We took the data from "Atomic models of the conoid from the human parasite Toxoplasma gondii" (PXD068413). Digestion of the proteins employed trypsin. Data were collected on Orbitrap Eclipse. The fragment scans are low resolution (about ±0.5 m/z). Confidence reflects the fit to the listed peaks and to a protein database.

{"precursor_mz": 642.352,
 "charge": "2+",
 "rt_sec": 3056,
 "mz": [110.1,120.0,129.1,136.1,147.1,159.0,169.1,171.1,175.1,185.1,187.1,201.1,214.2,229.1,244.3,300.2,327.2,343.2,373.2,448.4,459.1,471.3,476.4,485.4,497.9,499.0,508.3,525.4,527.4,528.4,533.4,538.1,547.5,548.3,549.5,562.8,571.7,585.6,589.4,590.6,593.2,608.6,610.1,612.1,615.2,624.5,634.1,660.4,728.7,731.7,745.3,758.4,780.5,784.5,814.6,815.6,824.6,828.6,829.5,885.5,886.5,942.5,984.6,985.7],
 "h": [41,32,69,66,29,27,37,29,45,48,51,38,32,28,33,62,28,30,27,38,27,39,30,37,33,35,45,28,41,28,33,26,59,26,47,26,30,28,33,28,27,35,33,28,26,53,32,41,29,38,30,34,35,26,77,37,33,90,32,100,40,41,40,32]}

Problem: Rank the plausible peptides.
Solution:
1. SVLVAGDDALPAR	firm, 99%

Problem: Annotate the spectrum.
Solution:
mz,ion
175.1,y1+
343.2,y3+
814.6,y8+
885.5,y9+
984.6,y10+
549.5,y11++
187.1,b2+
300.2,b3+
229.1,y2-NH3+
169.1,b2-H2O+
159.0,a2+
527.4,y5+ or b6+
815.6,y8+ 13C
886.5,y9+ 13C
985.7,y10+ 13C